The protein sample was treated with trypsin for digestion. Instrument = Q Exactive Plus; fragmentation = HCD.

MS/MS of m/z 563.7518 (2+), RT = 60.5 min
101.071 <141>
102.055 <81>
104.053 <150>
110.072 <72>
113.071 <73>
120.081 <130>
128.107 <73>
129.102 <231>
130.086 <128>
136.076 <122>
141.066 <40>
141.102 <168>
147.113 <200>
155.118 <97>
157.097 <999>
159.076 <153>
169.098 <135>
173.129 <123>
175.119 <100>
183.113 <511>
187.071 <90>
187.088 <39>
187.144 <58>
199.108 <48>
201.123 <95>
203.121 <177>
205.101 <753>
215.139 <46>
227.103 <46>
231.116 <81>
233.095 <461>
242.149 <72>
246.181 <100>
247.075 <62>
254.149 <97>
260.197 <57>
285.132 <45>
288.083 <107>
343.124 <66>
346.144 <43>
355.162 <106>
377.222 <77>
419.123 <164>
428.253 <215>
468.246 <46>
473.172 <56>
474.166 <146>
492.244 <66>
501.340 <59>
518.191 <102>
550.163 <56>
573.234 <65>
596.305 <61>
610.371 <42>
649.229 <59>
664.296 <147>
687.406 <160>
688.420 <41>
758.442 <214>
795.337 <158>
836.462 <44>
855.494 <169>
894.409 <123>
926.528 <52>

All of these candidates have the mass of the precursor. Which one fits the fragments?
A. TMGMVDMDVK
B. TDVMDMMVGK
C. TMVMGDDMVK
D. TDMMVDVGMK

C, i.e. TMVMGDDMVK. How many b and y ions match? 5 for A, 1 for B, 8 for C and 1 for D.

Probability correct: 99%
Ion assignments: 205.10 -> a2+; 233.10 -> b2+; 129.10 -> y1-H2O+; 147.11 -> y1+; 419.12 -> int(MGDD); 795.34 -> y7+; 104.05 -> imm M; 664.30 -> y6+; 130.09 -> y1-NH3+; 894.41 -> y8+; 288.08 -> int(GDD); 246.18 -> y2+; 377.22 -> y3+; 492.24 -> y4+; 346.14 -> int(DMV)